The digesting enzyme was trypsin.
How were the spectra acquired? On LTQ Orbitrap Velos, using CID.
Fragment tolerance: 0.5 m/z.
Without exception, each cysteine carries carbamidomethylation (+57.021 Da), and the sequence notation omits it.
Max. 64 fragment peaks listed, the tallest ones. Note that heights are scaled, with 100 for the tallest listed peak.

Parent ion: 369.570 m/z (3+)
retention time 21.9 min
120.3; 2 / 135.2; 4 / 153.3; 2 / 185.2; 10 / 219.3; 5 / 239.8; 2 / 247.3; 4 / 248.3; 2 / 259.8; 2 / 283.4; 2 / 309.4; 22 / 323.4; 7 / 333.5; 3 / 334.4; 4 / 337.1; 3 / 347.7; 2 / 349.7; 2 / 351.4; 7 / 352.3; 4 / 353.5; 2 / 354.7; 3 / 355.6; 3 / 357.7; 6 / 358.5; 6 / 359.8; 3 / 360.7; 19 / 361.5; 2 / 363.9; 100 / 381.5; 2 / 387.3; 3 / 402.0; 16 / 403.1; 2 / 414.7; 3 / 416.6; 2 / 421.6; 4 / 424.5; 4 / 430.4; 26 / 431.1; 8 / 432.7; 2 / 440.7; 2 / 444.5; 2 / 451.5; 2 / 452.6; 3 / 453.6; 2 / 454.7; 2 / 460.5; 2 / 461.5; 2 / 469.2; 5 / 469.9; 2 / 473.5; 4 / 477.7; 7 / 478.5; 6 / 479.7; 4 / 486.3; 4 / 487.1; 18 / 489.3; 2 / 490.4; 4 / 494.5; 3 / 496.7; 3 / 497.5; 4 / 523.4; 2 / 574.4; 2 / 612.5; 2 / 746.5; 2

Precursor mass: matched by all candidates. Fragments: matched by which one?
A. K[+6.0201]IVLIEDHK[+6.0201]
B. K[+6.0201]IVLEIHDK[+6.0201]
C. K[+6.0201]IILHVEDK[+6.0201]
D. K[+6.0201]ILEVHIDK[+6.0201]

Final answer: D, K[+6.0201]ILEVHIDK[+6.0201]. Matched fragment ions of the b and y series: 8 for A, 9 for B, 9 for C and 12 for D.

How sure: firm, 99%
Marked peaks: [(430.4, "y7++"), (309.4, "y5++"), (487.1, "y8++"), (490.4, "b4+"), (153.3, "y1+")]